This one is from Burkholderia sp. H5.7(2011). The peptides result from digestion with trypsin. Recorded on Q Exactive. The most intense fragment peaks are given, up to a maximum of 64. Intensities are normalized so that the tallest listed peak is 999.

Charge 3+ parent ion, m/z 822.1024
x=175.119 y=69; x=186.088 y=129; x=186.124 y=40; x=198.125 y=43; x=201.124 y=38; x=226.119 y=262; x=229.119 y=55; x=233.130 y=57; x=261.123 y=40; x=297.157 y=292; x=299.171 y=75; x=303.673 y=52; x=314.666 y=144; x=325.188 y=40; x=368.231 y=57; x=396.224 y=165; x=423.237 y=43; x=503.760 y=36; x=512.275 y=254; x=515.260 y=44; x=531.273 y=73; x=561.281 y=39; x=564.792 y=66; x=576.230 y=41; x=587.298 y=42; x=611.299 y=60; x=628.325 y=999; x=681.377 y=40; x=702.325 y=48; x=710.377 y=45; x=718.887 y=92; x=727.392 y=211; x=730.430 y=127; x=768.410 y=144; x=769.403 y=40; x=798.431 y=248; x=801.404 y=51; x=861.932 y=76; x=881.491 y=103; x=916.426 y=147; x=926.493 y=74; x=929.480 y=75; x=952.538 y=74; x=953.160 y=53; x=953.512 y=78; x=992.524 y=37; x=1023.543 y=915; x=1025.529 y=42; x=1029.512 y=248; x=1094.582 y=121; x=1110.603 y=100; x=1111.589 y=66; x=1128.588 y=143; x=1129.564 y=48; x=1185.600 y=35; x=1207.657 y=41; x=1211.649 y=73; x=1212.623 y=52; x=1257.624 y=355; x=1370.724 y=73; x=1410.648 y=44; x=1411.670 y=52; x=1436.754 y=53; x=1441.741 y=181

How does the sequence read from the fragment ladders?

At charge 3+, a precursor m/z of 822.1024 gives a neutral mass of 2463.285 Da.

The y series is read from the C-terminus and starts from water plus a proton (19.018):
y1 175.119: +156.101 = R
y? 531.273: +356.154 = a gap that this step does not resolve
y? 628.325: +97.052 = P
y? 727.392: +99.067 = V
y? 798.431: +71.039 = A
y? 926.493: +128.062 = Q
y? 1023.543: +97.050 = P
y? 1094.582: +71.039 = A
y? 1207.657: +113.075 = L/I
Beyond the last y ion, up to the whole peptide (MH+): 1256.64 = a gap that this step does not resolve

b series, N-terminal end first, starting from the mass of a proton (1.007):
b? 587.298: +586.291 = a gap that this step does not resolve
b? 702.325: +115.027 = D
b? 801.404: +99.079 = V
b? 916.426: +115.022 = D
b? 1029.512: +113.086 = L/I
b? 1128.588: +99.076 = V
b? 1257.624: +129.036 = E
b? 1370.724: +113.100 = L/I

So far the sequence reads [586.291]DVDLVELAPQAVP[356.154]R, with masses in place of the unread parts. L stands for leucine or isoleucine, which have the same mass.

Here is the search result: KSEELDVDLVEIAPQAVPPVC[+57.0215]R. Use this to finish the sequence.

The gap of 586.291 is KSEEL, calculated 586.296.
The gap of 356.154 is PVC[+57.0215], calculated 356.152.
Peptide mass: 2463.268 Da (calculated).

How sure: 0.99
Fragment ions:
175.12: y1
531.27: y4
628.33: y5
314.67: y5(2+)
727.39: y6
798.43: y7
926.49: y8
1023.54: y9
512.28: y9(2+)
1094.58: y10
1207.66: y11
587.30: b5
702.33: b6
801.40: b7
916.43: b8
1029.51: b9
515.26: b9(2+)
1128.59: b10
564.79: b10(2+)
1257.62: b11
1370.72: b12
1441.74: b13
611.30: y5-NH3
710.38: y6-NH3
503.76: y9-NH3(2+)
198.13: b2-H2O
201.12: internal-LD-CO
226.12: internal-PQ
229.12: internal-LD
297.16: internal-APQ
299.17: internal-QAV
396.22: internal-PQAV